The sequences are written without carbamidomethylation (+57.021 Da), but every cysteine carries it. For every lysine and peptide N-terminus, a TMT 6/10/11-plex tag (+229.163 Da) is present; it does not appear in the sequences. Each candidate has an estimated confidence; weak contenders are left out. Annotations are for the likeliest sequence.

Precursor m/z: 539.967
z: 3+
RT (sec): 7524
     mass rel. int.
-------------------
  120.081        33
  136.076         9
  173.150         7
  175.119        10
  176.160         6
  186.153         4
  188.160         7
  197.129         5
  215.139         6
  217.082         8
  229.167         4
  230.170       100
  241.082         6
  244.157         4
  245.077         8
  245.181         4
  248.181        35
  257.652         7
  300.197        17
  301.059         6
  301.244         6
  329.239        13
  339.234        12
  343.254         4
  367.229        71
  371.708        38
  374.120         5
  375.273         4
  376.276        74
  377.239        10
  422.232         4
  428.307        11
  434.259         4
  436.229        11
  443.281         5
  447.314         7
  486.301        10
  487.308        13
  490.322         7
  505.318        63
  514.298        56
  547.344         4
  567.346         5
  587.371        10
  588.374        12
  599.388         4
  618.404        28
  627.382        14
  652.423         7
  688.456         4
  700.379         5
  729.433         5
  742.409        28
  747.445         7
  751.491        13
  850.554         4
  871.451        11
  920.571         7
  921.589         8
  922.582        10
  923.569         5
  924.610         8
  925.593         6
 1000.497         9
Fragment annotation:
120.081 → imm(F)
217.082 → int. DE-CO
230.170 → cleaved tag
244.157 → y2-H2O++
245.077 → int. DE
257.652 → b2++
339.234 → a1
367.229 → b1
371.708 → b4++
374.120 → int. DEE
376.276 → y1
436.229 → b5++
486.301 → a2
487.308 → y2-H2O
505.318 → y2
514.298 → b2
599.388 → a3
618.404 → y3
627.382 → b3
729.433 → y4-H2O
742.409 → b4
747.445 → y4
871.451 → b5
1000.497 → b6
Suggested sequence: HFIDEELEK
Match confidence: 0.99
Modifications: only the fixed ones
Calculated mass: 1616.8816 Da
Matched intensity: 67%
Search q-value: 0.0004
Protein: Histone-lysine N-methyltransferase SETDB1 (SETDB1, Q15047)
Species: Homo sapiens
Measured neutral mass: 1616.879 Da
Residues the ladder does not order: none

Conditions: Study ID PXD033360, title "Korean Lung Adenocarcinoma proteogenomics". organism=Homo sapiens. Experimental condition: material: lung tissue; clinical group: never-smoker lung adenocarcinoma without EGFR or ALK alteration; extract: tryptic peptides, high-pH reversed-phase fraction, global proteome; fraction: 2. Proteins were digested with trypsin. MS2 spectra: HCD, acquired on Q Exactive.